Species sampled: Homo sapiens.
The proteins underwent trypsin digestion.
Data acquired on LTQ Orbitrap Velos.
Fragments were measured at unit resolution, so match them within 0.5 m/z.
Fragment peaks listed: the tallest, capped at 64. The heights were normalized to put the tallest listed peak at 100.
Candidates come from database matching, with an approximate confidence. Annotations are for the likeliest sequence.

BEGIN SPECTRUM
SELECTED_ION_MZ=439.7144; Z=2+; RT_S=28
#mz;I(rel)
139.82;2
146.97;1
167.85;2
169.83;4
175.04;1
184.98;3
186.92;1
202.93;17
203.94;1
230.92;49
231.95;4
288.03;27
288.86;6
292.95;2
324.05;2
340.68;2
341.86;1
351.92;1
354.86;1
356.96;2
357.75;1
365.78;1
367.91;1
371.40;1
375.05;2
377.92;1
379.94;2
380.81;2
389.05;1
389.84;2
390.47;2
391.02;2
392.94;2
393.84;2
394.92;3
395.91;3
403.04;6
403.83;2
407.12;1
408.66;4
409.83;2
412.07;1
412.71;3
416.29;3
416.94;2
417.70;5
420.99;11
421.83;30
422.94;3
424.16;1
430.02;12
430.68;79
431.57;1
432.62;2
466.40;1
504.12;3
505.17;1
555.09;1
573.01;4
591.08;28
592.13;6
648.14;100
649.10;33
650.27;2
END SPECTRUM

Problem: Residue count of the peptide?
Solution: 8 residues in total.

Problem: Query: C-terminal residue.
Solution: Arginine, symbol R.

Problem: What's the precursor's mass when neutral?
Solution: 877.414 Da; that is (m/z − 1.00728) times 2.

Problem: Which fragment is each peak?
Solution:
403.04  y3 +DLR
504.12  y4 +T
648.14  y6 +GS
230.92  b2 +TE
356.96  b4-H2O
573.01  b6-H2O
202.93  a2
288.03  y2 or b3
591.08  b6 or y5
430.68  p-H2O++
505.17  y4 iso1
649.10  y6 iso1

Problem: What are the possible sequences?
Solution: TEGSTDLR
Est. probability: 0.99